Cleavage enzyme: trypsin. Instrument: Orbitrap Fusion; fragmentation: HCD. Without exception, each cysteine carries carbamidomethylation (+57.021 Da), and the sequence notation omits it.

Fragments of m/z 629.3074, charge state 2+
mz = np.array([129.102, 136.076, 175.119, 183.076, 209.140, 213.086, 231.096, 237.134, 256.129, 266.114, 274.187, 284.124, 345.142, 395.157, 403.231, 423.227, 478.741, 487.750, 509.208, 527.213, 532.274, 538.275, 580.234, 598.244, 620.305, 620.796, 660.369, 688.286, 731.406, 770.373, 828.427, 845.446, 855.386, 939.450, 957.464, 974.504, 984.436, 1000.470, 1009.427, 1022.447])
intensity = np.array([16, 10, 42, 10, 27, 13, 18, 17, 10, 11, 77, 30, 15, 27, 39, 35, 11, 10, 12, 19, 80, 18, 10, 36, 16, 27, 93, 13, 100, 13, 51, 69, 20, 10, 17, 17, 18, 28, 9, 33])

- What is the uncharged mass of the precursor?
  By the relation M = (m/z − 1.00728) × 2, M is 1256.600 Da.

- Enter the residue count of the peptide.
  11 residues.

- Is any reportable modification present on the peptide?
  Yes. To report: cyclisation to pyroglutamate on the N-terminus.

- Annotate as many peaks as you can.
  175.12 (y1), 274.19 (y2), 403.23 (y3), 532.27 (y4), 660.37 (y5), 731.41 (y6), 845.45 (y7), 423.23 (y7^2), 974.50 (y8), 487.75 (y8^2), 538.28 (y9^2), 183.08 (b2), 284.12 (b3), 527.21 (b5), 598.24 (b6), 855.39 (b8), 984.44 (b9), 828.43 (y7-17), 957.46 (y8-17), 478.74 (y8-18^2), 266.11 (b3-18), 395.16 (b4-18), 509.21 (b5-18), 580.23 (b6-18), 256.13 (a3), 620.31 (precursor-18^2), 620.80 (precursor-17^2), 213.09 (internal-TE-18), 231.10 (internal-TE), 345.14 (internal-TEN)

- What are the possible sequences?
  1. [-17.0265]-QATENAKEEVR | confident, 99%

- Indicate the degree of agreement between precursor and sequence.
  Using the theoretical m/z of 629.3071, one obtains an error of +0.4 ppm.